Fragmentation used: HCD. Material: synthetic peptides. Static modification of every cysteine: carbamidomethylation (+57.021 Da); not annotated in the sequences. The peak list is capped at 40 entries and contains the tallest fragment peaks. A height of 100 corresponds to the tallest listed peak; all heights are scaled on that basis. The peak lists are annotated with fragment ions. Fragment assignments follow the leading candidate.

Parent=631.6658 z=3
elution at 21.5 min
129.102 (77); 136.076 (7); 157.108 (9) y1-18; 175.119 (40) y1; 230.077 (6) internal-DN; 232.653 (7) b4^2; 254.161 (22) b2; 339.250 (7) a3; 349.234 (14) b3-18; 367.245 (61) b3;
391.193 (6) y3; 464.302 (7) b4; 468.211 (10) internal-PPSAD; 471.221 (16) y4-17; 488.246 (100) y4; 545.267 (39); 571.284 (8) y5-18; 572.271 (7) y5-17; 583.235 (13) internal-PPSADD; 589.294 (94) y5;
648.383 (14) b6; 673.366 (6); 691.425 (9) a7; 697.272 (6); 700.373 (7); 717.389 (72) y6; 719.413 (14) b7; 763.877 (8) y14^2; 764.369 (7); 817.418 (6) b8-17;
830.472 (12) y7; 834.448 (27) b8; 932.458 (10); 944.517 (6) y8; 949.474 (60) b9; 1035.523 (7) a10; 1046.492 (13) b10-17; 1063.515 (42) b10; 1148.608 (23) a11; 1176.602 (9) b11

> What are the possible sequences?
{"RPLPPSADDNLKTPSER": 0.99}

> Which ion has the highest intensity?
The signal at m/z 488.246 is annotated y4: the last 4 residues (PSER), charge 1+.

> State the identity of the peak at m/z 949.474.
The peak at m/z 949.474 belongs to b9, i.e. the first 9 residues (RPLPPSADD), charge 1+.